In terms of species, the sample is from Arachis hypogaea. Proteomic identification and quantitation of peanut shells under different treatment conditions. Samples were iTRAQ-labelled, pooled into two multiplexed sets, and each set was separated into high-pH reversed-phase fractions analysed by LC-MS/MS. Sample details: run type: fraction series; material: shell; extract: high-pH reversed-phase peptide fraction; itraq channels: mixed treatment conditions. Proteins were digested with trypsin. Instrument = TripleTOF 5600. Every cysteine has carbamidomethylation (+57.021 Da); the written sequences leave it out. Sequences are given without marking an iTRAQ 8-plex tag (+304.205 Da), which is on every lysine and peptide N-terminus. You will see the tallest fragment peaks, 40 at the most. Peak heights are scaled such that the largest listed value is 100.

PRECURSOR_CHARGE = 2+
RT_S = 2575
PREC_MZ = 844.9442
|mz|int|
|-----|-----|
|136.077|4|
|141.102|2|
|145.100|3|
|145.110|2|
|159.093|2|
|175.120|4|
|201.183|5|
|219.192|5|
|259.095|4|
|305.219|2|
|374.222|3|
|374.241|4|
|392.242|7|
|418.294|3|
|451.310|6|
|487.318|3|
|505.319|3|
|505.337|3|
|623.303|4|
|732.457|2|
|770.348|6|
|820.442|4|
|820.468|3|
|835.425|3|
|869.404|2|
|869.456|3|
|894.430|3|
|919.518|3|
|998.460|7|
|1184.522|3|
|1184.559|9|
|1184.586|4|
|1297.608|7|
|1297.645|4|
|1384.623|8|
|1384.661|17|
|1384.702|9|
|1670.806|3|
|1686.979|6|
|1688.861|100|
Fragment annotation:
ion	m/z
parent+	1688.861
y11+	1184.559
b1+	392.242
y10+	998.460
y8+	770.348
y12+	1297.645
Imm-Y	136.077
b4+	820.442
y1+	175.120
b5+	919.518
b2-H2O+	487.318
b2+	505.337
Imm-W	159.093
Ranked matches: {"SIWEVFGGGGYGR": 0.99}
Modified residues: only the fixed ones | Formula: C71[13C]7H113N20[15N]O21 | Intensity explained: 56% | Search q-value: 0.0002 | Neutral mass: 1687.874 Da